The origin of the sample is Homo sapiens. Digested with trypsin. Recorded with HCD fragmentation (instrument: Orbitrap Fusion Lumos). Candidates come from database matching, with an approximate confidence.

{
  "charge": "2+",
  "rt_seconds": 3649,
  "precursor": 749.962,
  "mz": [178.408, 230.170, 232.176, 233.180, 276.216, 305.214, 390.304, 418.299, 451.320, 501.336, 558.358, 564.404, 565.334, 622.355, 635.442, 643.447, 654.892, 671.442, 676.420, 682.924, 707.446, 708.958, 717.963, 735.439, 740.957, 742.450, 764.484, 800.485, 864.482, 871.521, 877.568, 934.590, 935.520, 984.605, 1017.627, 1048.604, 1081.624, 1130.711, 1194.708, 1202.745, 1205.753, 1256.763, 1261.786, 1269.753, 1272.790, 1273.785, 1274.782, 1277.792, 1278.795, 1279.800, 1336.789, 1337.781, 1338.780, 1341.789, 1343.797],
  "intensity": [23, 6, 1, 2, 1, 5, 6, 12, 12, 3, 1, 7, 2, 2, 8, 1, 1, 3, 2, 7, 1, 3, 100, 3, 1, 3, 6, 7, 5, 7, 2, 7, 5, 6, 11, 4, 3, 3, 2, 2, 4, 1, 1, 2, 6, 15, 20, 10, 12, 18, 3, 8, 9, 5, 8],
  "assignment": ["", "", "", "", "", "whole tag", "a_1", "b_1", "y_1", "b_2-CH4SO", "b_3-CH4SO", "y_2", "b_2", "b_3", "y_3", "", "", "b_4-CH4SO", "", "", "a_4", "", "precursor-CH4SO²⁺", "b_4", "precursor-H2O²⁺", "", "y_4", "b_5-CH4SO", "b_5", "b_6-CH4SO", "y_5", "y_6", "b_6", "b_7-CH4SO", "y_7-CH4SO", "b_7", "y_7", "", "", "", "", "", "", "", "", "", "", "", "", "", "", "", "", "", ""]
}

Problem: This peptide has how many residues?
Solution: 8 residues.

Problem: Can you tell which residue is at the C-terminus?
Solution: Lysine, K.

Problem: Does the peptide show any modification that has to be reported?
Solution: Yes. The peptide carries the following: a TMTpro tag on the N-terminus, oxidation on M2 and a TMTpro tag on K8.

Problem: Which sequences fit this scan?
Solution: [TMTpro]-LM[Oxidation]GLEALK[TMTpro]
ID confidence: confident

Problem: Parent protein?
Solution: T-complex protein 1 subunit epsilon (CCT5, P48643), residues 28 to 35.

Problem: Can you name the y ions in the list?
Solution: y1, y2, y3, y4, y5, y6 and y7.

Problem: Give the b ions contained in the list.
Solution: b1, b2, b3, b4, b5, b6 and b7.

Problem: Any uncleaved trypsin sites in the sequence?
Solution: Zero missed sites.